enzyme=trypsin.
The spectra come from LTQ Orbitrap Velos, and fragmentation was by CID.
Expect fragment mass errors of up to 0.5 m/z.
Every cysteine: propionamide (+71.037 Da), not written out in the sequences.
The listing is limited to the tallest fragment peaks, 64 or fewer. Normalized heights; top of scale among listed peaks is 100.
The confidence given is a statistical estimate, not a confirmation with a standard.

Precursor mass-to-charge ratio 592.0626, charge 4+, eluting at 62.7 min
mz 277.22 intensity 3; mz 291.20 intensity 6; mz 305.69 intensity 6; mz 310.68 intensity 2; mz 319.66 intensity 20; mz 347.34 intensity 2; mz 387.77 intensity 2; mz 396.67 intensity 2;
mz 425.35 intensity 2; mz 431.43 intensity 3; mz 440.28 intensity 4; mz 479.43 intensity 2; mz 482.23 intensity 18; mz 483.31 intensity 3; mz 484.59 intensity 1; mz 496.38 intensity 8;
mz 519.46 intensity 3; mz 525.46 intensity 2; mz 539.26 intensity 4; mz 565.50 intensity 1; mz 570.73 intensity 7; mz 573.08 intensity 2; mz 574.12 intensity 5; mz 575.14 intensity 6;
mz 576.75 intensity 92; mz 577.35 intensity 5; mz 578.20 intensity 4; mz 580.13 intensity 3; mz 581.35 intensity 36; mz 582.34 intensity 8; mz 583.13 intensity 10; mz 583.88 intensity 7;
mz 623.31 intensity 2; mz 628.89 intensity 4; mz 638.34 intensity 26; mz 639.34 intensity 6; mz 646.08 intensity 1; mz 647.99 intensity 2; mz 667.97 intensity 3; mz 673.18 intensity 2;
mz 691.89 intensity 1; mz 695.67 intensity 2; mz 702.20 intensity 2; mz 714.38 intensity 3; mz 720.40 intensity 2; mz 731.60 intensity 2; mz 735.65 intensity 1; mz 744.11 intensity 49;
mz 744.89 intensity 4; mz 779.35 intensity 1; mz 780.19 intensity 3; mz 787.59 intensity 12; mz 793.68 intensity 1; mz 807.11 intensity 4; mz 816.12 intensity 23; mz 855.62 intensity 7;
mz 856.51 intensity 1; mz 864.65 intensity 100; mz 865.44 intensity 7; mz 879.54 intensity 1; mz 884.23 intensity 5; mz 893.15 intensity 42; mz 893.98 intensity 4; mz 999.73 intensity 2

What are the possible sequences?
RGPGGGVGPGSPVEMLADRLDLSK
Match probability: 99%
Not ruled out: n/a

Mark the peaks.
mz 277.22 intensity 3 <?>; mz 291.20 intensity 6 <b7++>; mz 305.69 intensity 6 <?>; mz 310.68 intensity 2 <?>; mz 319.66 intensity 20 <b8++>; mz 347.34 intensity 2 <y3>; mz 387.77 intensity 2 <?>; mz 396.67 intensity 2 <?>;
mz 425.35 intensity 2 <?>; mz 431.43 intensity 3 <?>; mz 440.28 intensity 4 <?>; mz 479.43 intensity 2 <?>; mz 482.23 intensity 18 <b6>; mz 483.31 intensity 3 <b6 13C>; mz 484.59 intensity 1 <?>; mz 496.38 intensity 8 <?>;
mz 519.46 intensity 3 <?>; mz 525.46 intensity 2 <?>; mz 539.26 intensity 4 <?>; mz 565.50 intensity 1 <?>; mz 570.73 intensity 7 <?>; mz 573.08 intensity 2 <?>; mz 574.12 intensity 5 <?>; mz 575.14 intensity 6 <?>;
mz 576.75 intensity 92 <y16+++>; mz 577.35 intensity 5 <?>; mz 578.20 intensity 4 <?>; mz 580.13 intensity 3 <?>; mz 581.35 intensity 36 <b7>; mz 582.34 intensity 8 <b7 13C>; mz 583.13 intensity 10 <?>; mz 583.88 intensity 7 <?>;
mz 623.31 intensity 2 <?>; mz 628.89 intensity 4 <?>; mz 638.34 intensity 26 <b8>; mz 639.34 intensity 6 <b8 13C>; mz 646.08 intensity 1 <?>; mz 647.99 intensity 2 <?>; mz 667.97 intensity 3 <?>; mz 673.18 intensity 2 <?>;
mz 691.89 intensity 1 <?>; mz 695.67 intensity 2 <y12++>; mz 702.20 intensity 2 <?>; mz 714.38 intensity 3 <y6-NH3>; mz 720.40 intensity 2 <?>; mz 731.60 intensity 2 <?>; mz 735.65 intensity 1 <?>; mz 744.11 intensity 49 <y13++>;
mz 744.89 intensity 4 <?>; mz 779.35 intensity 1 <?>; mz 780.19 intensity 3 <?>; mz 787.59 intensity 12 <y14++>; mz 793.68 intensity 1 <?>; mz 807.11 intensity 4 <?>; mz 816.12 intensity 23 <y15++>; mz 855.62 intensity 7 <?>;
mz 856.51 intensity 1 <?>; mz 864.65 intensity 100 <y16++>; mz 865.44 intensity 7 <?>; mz 879.54 intensity 1 <?>; mz 884.23 intensity 5 <?>; mz 893.15 intensity 42 <y17++>; mz 893.98 intensity 4 <?>; mz 999.73 intensity 2 <?>

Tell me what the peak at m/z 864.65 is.
The ion y16++ gives the peak at m/z 864.65; it corresponds to the last 16 residues (PGSPVEMLADRLDLSK), charge 2+.

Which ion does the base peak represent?
mz=864.65; ion=y16++; description=the last 16 residues (PGSPVEMLADRLDLSK), charge 2+

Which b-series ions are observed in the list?
b6, b7 and b8.

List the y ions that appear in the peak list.
y3, y12, y13, y14, y15, y16 and y17.